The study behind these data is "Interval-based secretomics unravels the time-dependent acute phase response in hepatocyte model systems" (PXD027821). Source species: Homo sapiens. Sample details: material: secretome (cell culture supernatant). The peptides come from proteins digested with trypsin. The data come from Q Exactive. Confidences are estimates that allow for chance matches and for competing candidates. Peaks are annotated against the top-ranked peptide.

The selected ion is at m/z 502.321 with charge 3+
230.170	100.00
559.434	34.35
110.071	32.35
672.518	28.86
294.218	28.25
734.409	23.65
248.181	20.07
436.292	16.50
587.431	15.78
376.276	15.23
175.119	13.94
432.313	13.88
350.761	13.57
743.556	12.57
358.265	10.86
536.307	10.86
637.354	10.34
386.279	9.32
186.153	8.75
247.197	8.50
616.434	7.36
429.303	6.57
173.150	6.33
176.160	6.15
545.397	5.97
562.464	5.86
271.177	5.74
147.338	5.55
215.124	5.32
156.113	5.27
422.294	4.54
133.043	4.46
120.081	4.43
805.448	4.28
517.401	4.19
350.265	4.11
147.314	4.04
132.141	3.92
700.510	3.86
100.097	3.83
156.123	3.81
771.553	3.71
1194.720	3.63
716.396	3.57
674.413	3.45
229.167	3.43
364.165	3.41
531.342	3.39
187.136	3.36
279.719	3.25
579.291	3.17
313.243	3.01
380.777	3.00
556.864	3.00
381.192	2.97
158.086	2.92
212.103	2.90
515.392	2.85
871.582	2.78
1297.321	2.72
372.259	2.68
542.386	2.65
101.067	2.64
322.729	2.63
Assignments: y1 376.276, y2 536.307, y3 637.354, y4 734.409, y5 805.448, b1 587.431, b1^2+ 294.218, b2 700.510, b2^2+ 350.761, b3 771.553, b3^2+ 386.279, y1-H2O 358.265, y4-H2O 716.396, a1 559.434, a2 672.518, a3 743.556, imm. C(cam) 133.043, intact tag 230.170
Ranked matches:
* [+229.1629]-K[+229.1629]LAPTC[+57.0215]K[+229.1629] (prob. 0.99)
Modified residues: a TMT 6/10/11-plex tag on the N-terminus, a TMT 6/10/11-plex tag on K1, carbamidomethylation on C6 and a TMT 6/10/11-plex tag on K7; Molecular formula: C59[13C]12H124N13[15N]3O16S; Explained intensity: 55%; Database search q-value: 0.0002; Protein: Protein Niban 2 (NIBAN2, Q96TA1); Location: 507-513; Taxon: Homo sapiens; Precursor neutral mass: 1503.941 Da; Stretches of unproven order: none